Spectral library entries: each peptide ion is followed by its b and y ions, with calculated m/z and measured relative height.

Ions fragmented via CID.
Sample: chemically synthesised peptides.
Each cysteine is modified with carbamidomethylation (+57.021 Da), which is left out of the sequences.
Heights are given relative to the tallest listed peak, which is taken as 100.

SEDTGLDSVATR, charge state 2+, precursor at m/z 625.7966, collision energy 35
217.0819 22 b2
276.1666 16 y2
332.1089 17 b3
347.2037 36 y3
409.7220 2 y8^2+
433.1565 28 b4
446.2722 14 y4
460.2458 2 y9^2+
490.1780 14 b5
517.7593 19 y10^2+
533.3042 42 y5
582.2806 5 y11^2+
603.2620 47 b6
648.3311 100 y6
718.2890 25 b7
761.4152 32 y7
805.3210 7 b8
818.4366 71 y8
904.3894 21 b9
919.4843 35 y9
975.4266 11 b10
1034.5112 58 y10
1076.4742 3 b11

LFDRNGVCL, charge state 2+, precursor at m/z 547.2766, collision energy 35
261.1598 9 b2
292.1326 55 y2
376.1867 3 b3
391.2010 3 y3
401.7140 4 b7^2+
448.2224 2 y4
481.7293 68 b8^2+
490.7346 13 y8^2+
532.2878 8 b4
562.2654 2 y5
646.3307 6 b5
703.3522 6 b6
718.3665 7 y6
802.4206 100 b7
833.3934 36 y7
962.4512 9 b8
980.4619 4 y8

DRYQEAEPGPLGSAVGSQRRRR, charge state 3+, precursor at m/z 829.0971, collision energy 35
272.1353 1 b2
331.2201 1 y2
382.1721 2 b6^2+
487.3212 1 y3
563.2573 2 b4
692.2998 9 b5
720.4188 2 y13^2+
748.9294 1 y14^2+
763.3369 8 b6
771.4808 100 y5
785.8784 28 b15^2+
797.4559 35 y15^2+
861.9772 1 y16^2+
892.3795 27 b7
897.4957 14 y17^2+
962.0170 2 y18^2+
999.9850 5 b19^2+
1046.4537 2 b9
1078.0356 11 b20^2+
1107.5780 7 y20^2+
1156.0862 30 b21^2+
1313.6121 1 b12
1627.7711 3 b16

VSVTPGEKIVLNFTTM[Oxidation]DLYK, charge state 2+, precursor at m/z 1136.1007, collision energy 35
387.2238 4 b4
423.2602 12 y3
538.2871 8 y4
670.3406 4 b7
685.3225 4 y5
737.3865 19 y12^2+
786.3702 8 y6
798.4356 8 b8
801.4340 4 y13^2+
887.4179 19 y7
894.4661 8 y15^2+
911.5197 73 b9
924.9742 4 b17^2+
942.9924 100 y16^2+
981.5162 8 b18^2+
993.5162 35 y17^2+
1010.5881 23 b10
1034.4863 19 y8
1043.0504 4 y18^2+
1063.0480 4 b19^2+
1086.5665 15 y19^2+
1123.6721 15 b11
1148.5293 23 y9
1237.7151 8 b12
1261.6133 27 y10
1360.6818 38 y11
1384.7834 8 b13
1473.7657 19 y12
1485.8312 8 b14
1601.8607 12 y13
1848.9412 8 b17
1884.9775 19 y16

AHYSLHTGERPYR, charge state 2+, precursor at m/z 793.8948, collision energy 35
355.1745 44 b6^2+
372.1666 33 b3
434.2090 22 b8^2+
435.2350 33 y3
459.1987 22 b4
498.7303 33 b9^2+
572.2827 33 b5
591.3362 100 y4
608.3151 44 y10^2+
689.8467 44 y11^2+
709.3416 22 b6
720.3787 22 y5
758.3762 44 y12^2+
777.4002 33 y6
810.3893 22 b7
878.4479 33 y7
996.4534 56 b9
1015.5068 33 y8
1128.5908 22 y9
1152.5544 78 b10
1378.6863 11 y11
1412.6705 22 b12

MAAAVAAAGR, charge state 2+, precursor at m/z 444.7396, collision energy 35
175.1190 33 y1
203.0849 34 b2
232.1404 25 y2
272.6637 2 y6^2+
274.1220 48 b3
303.1775 41 y3
308.1823 2 y7^2+
343.7008 7 y8^2+
345.1591 77 b4
374.2146 77 y4
379.2194 2 y9^2+
515.2646 48 b6
544.3202 100 y6
586.3018 26 b7
615.3573 45 y7
657.3389 20 b8
686.3944 85 y8
714.3604 3 b9
757.4315 15 y9

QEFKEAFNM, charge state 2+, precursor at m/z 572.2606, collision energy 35
258.1085 21 b2
264.1013 100 y2
267.1396 3 b4^2+
405.1768 16 b3
411.1697 74 y3
440.7136 16 b7^2+
443.7100 24 y7^2+
482.2068 24 y4
497.7351 100 b8^2+
508.2313 14 y8^2+
533.2719 3 b4
611.2494 28 y5
662.3144 3 b5
733.3515 22 b6
739.3444 36 y6
880.4199 57 b7
886.4128 86 y7
994.4629 12 b8
1015.4553 3 y8

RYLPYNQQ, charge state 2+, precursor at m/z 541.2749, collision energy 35
275.1350 4 y2
320.1717 4 b2
389.1779 5 y3
404.2110 1 b6^2+
433.2558 100 b3
468.2403 28 b7^2+
530.3085 2 b4
649.2940 85 y5
693.3719 10 b5
762.3781 3 y6
807.4148 9 b6
935.4734 15 b7

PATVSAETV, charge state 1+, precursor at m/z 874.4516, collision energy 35
270.1448 5 b3
369.2133 16 b4
456.2453 16 b5
506.2457 4 y5
527.2824 16 b6
605.3141 11 y6
656.3250 95 b7
706.3618 10 y7
757.3727 100 b8

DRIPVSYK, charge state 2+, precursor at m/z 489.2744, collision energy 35
147.1128 4 y1
272.1353 5 b2
310.1761 9 y2
385.2194 5 b3
397.2082 12 y3
431.7609 100 y7^2+
581.3406 18 b5
593.3293 10 y5
668.3726 26 b6
706.4134 6 y6
831.4359 32 b7

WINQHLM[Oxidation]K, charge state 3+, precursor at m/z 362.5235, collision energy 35
147.1128 3 y1
272.6492 14 y4^2+
294.1482 3 y2
300.1707 5 b2
336.6785 2 y5^2+
340.1692 1 b5^2+
393.7000 46 y6^2+
407.2323 8 y3
414.2136 1 b3
450.2420 100 y7^2+
470.2289 5 b7^2+
544.2912 3 y4
672.3497 2 y5

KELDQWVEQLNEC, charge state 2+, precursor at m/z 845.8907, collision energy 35
308.0911 6 y2
371.2289 4 b3
422.1340 23 y3
486.2558 10 b4
535.2181 17 y4
578.7853 3 b9^2+
614.3144 17 b5
635.3273 2 b10^2+
663.2767 26 y5
692.3488 4 b11^2+
756.8701 83 b12^2+
792.3193 62 y6
800.3937 35 b6
891.3876 19 y7
899.4622 100 b7
1028.5048 44 b8
1077.4669 20 y8
1156.5634 35 b9
1205.5255 9 y9
1269.6473 54 b10
1320.5525 5 y10
1383.6903 25 b11
1433.6366 2 y11
1512.7329 16 b12

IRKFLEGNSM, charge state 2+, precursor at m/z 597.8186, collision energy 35
237.0903 18 y2
270.1924 16 b2
329.7236 1 b5^2+
351.1333 4 y3
394.2449 6 b6^2+
398.2874 19 b3
408.1548 9 y4
422.7556 7 b7^2+
463.2260 2 y8^2+
479.7771 34 b8^2+
523.2931 84 b9^2+
537.1973 17 y5
541.2766 15 y9^2+
545.3558 24 b4
650.2814 14 y6
658.4399 55 b5
787.4825 100 b6
797.3498 7 y7
844.5040 22 b7
925.4448 18 y8
958.5469 26 b8
1045.5789 5 b9

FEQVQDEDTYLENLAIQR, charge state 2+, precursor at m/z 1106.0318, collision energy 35
405.1768 15 b3
416.2616 30 y3
487.2987 53 y4
504.2453 12 b4
600.3828 24 y5
632.3038 11 b5
714.4257 80 y6
747.3308 11 b6
843.4683 89 y7
854.4128 4 y14^2+
876.3734 13 b7
903.9471 4 y15^2+
956.5524 100 y8
967.9763 16 y16^2+
991.4003 19 b8
1032.4977 2 y17^2+
1092.4480 17 b9
1119.6157 48 y9
1220.6633 40 y10
1255.5114 32 b10
1335.6903 48 y11
1368.5955 29 b11
1464.7329 26 y12
1497.6379 29 b12
1579.7599 48 y13
1611.6809 9 b13
1707.8184 41 y14
1724.7650 26 b14
1795.8021 20 b15
1806.8868 15 y15
1908.8861 22 b16